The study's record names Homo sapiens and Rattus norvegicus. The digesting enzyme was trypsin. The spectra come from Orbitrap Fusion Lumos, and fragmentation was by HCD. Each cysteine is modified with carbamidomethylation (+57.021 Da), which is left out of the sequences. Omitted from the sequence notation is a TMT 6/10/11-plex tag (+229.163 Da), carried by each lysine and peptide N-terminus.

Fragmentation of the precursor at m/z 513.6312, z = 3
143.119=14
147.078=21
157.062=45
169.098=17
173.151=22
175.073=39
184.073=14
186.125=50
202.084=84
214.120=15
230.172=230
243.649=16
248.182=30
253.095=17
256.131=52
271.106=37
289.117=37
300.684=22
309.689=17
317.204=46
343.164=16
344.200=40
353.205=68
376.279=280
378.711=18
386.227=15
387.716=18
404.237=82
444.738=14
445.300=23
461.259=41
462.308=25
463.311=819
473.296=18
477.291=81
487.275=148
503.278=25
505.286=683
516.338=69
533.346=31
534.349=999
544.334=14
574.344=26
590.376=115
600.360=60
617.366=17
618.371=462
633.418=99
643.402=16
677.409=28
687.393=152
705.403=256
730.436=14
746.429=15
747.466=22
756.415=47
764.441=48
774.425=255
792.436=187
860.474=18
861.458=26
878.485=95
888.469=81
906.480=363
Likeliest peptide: SSTISSNVASK
Est. probability: 99%
Precursor error: +0.0 ppm
Explained intensity: 90%
Protein: Keratin, type II cytoskeletal 2 epidermal (KRT2, P35908)
Position in protein: 505-515
Species: Homo sapiens
Order not fixed by the main ion series: none
What each peak is:
143.119=14 = n/a
147.078=21 = SS-CO internal
157.062=45 = SS-H2O internal
169.098=17 = n/a
173.151=22 = n/a
175.073=39 = SS internal
184.073=14 = SN-H2O internal
186.125=50 = NV-CO internal
202.084=84 = SN internal
214.120=15 = NV internal
230.172=230 = whole tag
243.649=16 = n/a
248.182=30 = n/a
253.095=17 = n/a
256.131=52 = n/a
271.106=37 = SSN-H2O internal
289.117=37 = SSN internal
300.684=22 = n/a
309.689=17 = n/a
317.204=46 = b1+
343.164=16 = n/a
344.200=40 = n/a
353.205=68 = n/a
376.279=280 = y1+
378.711=18 = n/a
386.227=15 = b2-H2O+
387.716=18 = n/a
404.237=82 = b2+
444.738=14 = n/a
445.300=23 = y2-H2O+
461.259=41 = n/a
462.308=25 = n/a
463.311=819 = y2+
473.296=18 = n/a
477.291=81 = a3+
487.275=148 = b3-H2O+
503.278=25 = n/a
505.286=683 = b3+
516.338=69 = y3-H2O+
533.346=31 = n/a
534.349=999 = y3+
544.334=14 = n/a
574.344=26 = n/a
590.376=115 = a4+
600.360=60 = b4-H2O+
617.366=17 = n/a
618.371=462 = b4+
633.418=99 = y4+
643.402=16 = n/a
677.409=28 = a5+
687.393=152 = b5-H2O+
705.403=256 = b5+
730.436=14 = y5-NH3+
746.429=15 = n/a
747.466=22 = y5+
756.415=47 = n/a
764.441=48 = a6+
774.425=255 = b6-H2O+
792.436=187 = b6+
860.474=18 = n/a
861.458=26 = n/a
878.485=95 = a7+
888.469=81 = b7-H2O+
906.480=363 = b7+